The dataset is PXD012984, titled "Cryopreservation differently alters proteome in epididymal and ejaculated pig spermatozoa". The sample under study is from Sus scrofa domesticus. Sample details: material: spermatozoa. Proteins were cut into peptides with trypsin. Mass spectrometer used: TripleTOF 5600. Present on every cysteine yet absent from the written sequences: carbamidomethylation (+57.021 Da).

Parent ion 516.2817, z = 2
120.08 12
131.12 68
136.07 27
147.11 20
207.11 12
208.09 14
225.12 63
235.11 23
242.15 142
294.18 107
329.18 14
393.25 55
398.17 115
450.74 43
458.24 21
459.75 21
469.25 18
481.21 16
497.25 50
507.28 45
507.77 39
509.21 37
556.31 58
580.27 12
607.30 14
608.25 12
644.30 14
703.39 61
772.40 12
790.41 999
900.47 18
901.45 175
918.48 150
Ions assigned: 120.08: immonium F, 136.07: immonium Y, 147.11: y1, 225.12: b2-NH3, 242.15: b2, 294.18: y2, 329.18: b3, 393.25: y3, 398.17: SFY internal, 450.74: y7-H2O(2+), 458.24: b4-H2O, 459.75: y7(2+), 507.28: prec-H2O(2+), 507.77: prec-NH3(2+), 556.31: y4, 703.39: y5, 772.40: y6-H2O, 790.41: y6, 900.47: y7-H2O, 901.45: y7-NH3, 918.48: y7
Peptide matches:
* LQSFYVFK | 99%
Modified residues: none; Share of listed intensity explained: 88%; Cleavages seen: 7 of 7; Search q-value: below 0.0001; From protein: Beta-hexosaminidase (HEXB, D0G6X8); Location: 364-371; Protein's organism: Sus scrofa; Precursor neutral mass: 1030.549 Da